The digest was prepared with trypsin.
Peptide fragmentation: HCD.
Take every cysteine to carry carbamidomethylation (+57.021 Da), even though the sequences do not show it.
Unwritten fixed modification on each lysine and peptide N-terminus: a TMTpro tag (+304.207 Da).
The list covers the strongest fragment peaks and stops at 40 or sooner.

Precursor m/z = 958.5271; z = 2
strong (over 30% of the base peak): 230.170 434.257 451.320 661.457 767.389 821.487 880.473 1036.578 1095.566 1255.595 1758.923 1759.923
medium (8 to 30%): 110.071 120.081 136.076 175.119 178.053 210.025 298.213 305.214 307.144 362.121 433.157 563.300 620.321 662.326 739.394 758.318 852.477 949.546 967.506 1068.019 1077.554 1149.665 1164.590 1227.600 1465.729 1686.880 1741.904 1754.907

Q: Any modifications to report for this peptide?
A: No reportable modification.

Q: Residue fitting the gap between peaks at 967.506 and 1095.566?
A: The gap is 128.060, which matches glutamine (Q), residue mass 128.059.

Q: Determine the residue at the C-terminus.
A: K, that is, lysine.

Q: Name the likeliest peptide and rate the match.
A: EEGFLSQCPIK
Assignment confidence: 0.99

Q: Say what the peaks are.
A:
imm. F: 120.081
whole tag: 305.214
b1+: 434.257
y1+: 451.320
b2+: 563.300
b3+: 620.321
y3+: 661.457
a4+: 739.394
b4+: 767.389
y4+: 821.487
a5+: 852.477
b5+: 880.473
y5+: 949.546
b6+: 967.506
y6+: 1036.578
b7-H2O+: 1077.554
b7+: 1095.566
y7+: 1149.665
a8+: 1227.600
b8+: 1255.595
b10+: 1465.729

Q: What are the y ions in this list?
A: y1, y3, y4, y5, y6 and y7.

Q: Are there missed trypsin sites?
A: No missed sites.

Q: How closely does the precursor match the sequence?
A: The mass error is +1.4 ppm, as the calculated m/z is 958.5258.

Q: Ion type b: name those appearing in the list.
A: b1, b2, b3, b4, b5, b6, b7, b8 and b10.